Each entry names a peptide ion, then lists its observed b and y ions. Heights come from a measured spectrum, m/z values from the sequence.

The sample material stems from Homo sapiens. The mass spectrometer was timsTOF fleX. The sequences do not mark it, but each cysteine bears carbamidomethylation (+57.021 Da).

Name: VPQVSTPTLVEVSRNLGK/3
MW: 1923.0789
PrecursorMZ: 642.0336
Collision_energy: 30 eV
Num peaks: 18
325.187 371 b3
424.255 492 b4
451.756 749 y8 2+
587.362 435 y5
656.883 507 y12 2+
674.394 842 y6
707.407 571 y13 2+
709.388 285 b7
750.923 614 y14 2+
773.463 228 y7
800.457 571 y15 2+
810.436 385 b8
860.983 999 b16 2+
864.486 321 y16 2+
902.505 342 y8
913.013 485 y17 2+
923.520 464 b9
1001.574 442 y9

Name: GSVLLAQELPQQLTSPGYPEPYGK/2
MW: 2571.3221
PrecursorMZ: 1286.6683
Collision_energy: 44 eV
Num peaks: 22
357.213 162 b4
464.250 256 y4
470.297 180 b5
541.334 352 b6
669.393 307 b7
690.346 575 y6
798.436 635 b8
853.409 307 y7
910.430 301 y8
911.520 999 b9
1007.483 409 y9
1008.572 81 b10
1094.515 382 y10
1136.631 184 b11
1195.563 280 y11
1264.690 169 b12
1308.647 208 y12
1377.774 153 b13
1436.706 135 y13
1478.821 193 b14
1565.853 33 b15
1661.817 180 y15

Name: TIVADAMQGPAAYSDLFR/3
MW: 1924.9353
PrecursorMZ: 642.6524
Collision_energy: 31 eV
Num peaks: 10
314.207 187 b3
435.271 884 y3
550.298 395 y4
571.309 266 b6
637.330 302 y5
800.394 79 y6
871.431 999 y7
887.429 216 b9
1039.521 518 y9
1096.542 359 y10